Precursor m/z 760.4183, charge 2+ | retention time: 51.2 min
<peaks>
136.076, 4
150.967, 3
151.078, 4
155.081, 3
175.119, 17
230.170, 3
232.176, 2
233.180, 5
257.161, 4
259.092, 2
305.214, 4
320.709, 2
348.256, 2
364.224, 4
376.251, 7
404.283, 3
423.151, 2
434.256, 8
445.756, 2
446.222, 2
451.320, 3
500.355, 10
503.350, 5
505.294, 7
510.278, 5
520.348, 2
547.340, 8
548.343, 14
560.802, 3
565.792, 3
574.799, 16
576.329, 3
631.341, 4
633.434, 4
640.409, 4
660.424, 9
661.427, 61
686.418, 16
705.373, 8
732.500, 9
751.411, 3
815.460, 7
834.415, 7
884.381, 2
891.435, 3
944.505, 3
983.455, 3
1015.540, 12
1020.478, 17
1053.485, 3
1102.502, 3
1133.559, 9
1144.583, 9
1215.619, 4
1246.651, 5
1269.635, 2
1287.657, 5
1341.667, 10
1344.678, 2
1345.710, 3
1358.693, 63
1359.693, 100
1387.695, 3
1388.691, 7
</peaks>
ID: [TMTpro]-AEAEEGELLVR (0.99)
Mods: a TMTpro tag on the N-terminus
Formula: C59[13C]7H111N15[15N]2O23
Calculated monoisotopic mass: 1518.8214 Da
Precursor error: +0.4 ppm
Explained intensity: 28%
From protein: Ryanodine receptor 1 (Ryr1, E9PZQ0)
Measured neutral mass: 1518.822 Da
Peaks accounted for:
b7	1020.478
y1	175.119
y6	686.418
y9	1015.540
y4	500.355
b8	1133.559
y10	1144.583
b4	705.373
y7	815.460
b2	505.294
b1	376.251
b5	834.415
b9	1246.651
y2-NH3	257.161
whole tag	305.214
y8	944.505
b3	576.329
prec-H2O²⁺	751.411
b6	891.435
b10	1345.710
a1	348.256

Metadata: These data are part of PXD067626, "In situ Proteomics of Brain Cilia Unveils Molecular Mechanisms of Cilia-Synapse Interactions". Sample organism: Mus musculus. Sample conditions: extract: streptavidin-enriched biotinylated proteins; fraction: fraction 1. The digesting enzyme was trypsin. Spectra were acquired by HCD fragmentation.